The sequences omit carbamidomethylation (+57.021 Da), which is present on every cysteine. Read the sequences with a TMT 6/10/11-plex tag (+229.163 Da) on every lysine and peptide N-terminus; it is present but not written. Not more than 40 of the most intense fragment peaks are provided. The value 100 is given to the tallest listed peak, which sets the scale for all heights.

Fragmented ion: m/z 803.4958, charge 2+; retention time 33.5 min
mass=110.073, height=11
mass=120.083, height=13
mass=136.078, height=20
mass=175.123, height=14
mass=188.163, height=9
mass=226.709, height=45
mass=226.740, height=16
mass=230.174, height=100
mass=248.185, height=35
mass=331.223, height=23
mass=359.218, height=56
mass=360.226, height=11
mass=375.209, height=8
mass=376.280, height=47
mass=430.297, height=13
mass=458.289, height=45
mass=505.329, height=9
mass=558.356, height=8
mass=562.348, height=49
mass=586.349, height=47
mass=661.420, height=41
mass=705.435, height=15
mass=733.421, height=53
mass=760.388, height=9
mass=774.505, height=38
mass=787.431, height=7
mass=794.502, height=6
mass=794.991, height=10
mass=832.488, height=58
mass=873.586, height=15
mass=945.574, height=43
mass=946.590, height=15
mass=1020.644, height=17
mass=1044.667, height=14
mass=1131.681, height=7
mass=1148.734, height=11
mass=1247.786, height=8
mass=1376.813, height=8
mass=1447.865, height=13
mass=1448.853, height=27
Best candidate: EVQFVIVGEK [very strong, 99%]
Precursor error: +14.1 ppm
Intensity explained: 74%
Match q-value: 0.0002
Observed mass: 1604.977 Da
Fragment assignments: {"cleaved tag": 230.174, "b5": 832.488, "b1": 359.218, "b4": 733.421, "y3": 562.348, "y1": 376.280, "b3": 586.349, "b2": 458.289, "b6": 945.574, "y4": 661.420, "y5": 774.505, "a1": 331.223, "y7": 1020.644, "b6 13C": 946.590, "y6": 873.586, "a2": 430.297, "immonium F": 120.083, "b1 13C": 360.226, "parent-NH3 2+": 794.991, "y2": 505.329, "VQF internal": 375.209, "y9": 1247.786, "a3": 558.356, "y8-NH3": 1131.681, "parent-H2O 2+": 794.502}

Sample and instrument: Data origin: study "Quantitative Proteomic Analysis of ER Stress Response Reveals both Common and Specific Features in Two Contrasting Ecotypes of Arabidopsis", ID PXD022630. Sample from Arabidopsis thaliana. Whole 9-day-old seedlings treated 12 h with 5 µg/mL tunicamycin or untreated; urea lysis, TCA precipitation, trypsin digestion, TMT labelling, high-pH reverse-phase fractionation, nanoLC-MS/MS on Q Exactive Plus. Sample conditions: material: whole seedlings. The digestion used trypsin. Fragmentation type: HCD.